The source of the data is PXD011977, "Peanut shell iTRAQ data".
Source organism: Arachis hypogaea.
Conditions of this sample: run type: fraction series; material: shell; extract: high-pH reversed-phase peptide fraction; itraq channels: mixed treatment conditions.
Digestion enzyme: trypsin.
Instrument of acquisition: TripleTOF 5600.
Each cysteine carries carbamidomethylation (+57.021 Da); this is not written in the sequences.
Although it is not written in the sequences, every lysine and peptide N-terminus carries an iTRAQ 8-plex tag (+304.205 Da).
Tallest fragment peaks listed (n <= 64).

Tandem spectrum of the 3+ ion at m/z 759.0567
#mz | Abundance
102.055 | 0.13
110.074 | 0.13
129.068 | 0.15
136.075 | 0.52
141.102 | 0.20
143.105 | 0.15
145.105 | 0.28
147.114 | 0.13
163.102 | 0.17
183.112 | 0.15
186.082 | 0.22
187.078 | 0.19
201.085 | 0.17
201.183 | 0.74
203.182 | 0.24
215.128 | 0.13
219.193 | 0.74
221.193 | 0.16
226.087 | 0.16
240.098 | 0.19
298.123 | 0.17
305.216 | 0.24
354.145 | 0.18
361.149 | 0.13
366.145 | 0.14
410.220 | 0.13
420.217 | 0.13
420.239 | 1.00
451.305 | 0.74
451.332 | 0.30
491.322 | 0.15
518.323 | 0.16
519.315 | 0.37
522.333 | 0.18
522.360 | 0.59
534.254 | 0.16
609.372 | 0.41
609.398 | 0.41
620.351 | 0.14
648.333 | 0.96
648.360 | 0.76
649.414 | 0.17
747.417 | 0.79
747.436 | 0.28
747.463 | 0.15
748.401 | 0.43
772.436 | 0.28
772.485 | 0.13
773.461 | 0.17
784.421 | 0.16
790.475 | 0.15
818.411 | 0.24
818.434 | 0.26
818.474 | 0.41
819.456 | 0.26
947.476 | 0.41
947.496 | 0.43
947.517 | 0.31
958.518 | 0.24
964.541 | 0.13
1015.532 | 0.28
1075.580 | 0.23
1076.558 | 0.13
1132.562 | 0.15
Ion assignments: y2 (522.360) | y3 (609.398) | y4 (772.436) | y6 (958.518) | y7 (1015.532) | b1 (420.239) | b2 (519.315) | b3 (648.360) | b4 (747.417) | b6 (947.496) | b8 (1132.562) | a2 (491.322) | a3 (620.351) | Imm-E (102.055) | Imm-Y (136.075)
Best match: DVEVAEQGQGGEYSAK (0.99)
Modifications: only the fixed ones | Molecular formula: C83[13C]14H155N25[15N]2O35 | Theoretical neutral mass: 2274.1589 Da | Precursor error: -4.7 ppm | Intensity explained: 34% | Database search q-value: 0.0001 | Stretches of unproven order: A5-E6, Q7-G8, G11-E12, A15-K16